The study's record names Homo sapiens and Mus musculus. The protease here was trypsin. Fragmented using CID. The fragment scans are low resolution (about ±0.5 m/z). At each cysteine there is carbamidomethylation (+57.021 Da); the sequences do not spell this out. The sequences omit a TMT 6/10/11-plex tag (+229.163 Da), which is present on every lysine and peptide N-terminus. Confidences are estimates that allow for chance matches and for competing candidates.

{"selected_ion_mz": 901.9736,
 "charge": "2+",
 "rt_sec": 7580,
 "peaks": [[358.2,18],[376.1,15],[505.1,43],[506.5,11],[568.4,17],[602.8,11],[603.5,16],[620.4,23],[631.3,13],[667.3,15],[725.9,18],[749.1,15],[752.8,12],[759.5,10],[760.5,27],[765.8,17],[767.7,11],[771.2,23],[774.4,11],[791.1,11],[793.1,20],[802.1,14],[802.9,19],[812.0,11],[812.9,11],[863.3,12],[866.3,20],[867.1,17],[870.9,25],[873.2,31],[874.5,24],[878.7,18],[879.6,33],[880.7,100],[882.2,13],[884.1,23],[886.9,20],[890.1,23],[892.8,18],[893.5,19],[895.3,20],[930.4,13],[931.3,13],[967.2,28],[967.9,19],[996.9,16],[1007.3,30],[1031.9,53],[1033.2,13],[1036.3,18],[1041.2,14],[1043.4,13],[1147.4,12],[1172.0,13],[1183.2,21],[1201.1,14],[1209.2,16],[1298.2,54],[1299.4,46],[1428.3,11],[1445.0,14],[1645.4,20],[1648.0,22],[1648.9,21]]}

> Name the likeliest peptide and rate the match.
QCIELYFDEK
How sure: very strong, 99%
Lower-ranked matches: none in contention

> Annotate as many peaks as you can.
* 358.2 = b1 or y1-H2O
* 376.1 = y1
* 505.1 = y2
* 631.3 = b3
* 873.2 = b5
* 892.8 = parent-H2O^2
* 930.4 = y5
* 1036.3 = b6
* 1043.4 = y6
* 1183.2 = b7
* 1298.2 = b8
* 1299.4 = b8+i

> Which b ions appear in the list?
b3, b5, b6, b7 and b8.

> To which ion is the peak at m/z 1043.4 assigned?
What appears at m/z 1043.4 is y6, namely the last 6 residues (LYFDEK), charge 1+.